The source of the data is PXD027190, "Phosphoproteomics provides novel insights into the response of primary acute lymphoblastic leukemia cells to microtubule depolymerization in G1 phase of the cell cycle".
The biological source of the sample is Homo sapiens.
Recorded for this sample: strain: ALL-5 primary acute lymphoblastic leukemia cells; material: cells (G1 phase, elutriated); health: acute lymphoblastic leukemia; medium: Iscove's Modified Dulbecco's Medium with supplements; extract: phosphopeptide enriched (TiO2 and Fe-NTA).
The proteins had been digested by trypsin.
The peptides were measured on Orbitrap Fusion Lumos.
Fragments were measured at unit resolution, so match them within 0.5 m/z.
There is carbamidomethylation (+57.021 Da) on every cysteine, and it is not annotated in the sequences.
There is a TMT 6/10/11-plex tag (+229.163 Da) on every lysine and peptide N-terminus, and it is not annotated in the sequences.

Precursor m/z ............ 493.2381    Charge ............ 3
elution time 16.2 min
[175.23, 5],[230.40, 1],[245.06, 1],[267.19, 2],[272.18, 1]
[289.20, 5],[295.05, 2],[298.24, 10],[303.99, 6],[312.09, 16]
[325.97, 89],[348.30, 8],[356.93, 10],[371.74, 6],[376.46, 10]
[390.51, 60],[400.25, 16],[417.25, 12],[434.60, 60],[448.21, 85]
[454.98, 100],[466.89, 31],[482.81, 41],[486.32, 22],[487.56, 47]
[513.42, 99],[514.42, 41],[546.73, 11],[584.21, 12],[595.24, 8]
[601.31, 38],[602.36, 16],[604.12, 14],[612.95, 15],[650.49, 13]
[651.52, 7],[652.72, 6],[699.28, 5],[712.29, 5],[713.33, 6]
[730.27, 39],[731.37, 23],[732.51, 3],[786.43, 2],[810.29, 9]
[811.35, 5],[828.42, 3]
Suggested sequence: LGIHEDS[+79.9663]QNR - secure
Molecular formula: C55[13C]4H98N18[15N]O23P; Theoretical neutral mass: 1476.6925 Da; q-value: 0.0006; Source protein: Heat shock protein HSP 90-alpha (HSP90AA1, P07900); Residues the ladder does not order: L1-G2
Fragment assignments:
| m/z | ion |
|---|---|
| 175.23 | y(1) |
| 289.20 | y(2) |
| 417.25 | y(3) |
| 584.21 | y(4) |
| 699.28 | y(5) |
| 828.42 | y(6) |
| 400.25 | b(2) |
| 513.42 | b(3) |
| 650.49 | b(4) |
| 325.97 | b(4)(2+) |
| 390.51 | b(5)(2+) |
| 448.21 | b(6)(2+) |
| 595.24 | b(8)(2+) |
| 486.32 | y(4)-H3PO4 |
| 601.31 | y(5)-H3PO4 |
| 810.29 | y(6)-H2O |
| 546.73 | b(8)-H3PO4(2+) |
| 487.56 | precursor-H2O(3+) |
| 514.42 | b(3)+i |
| 602.36 | y(5)-H3PO4+i |
| 811.35 | y(6)-H2O+i |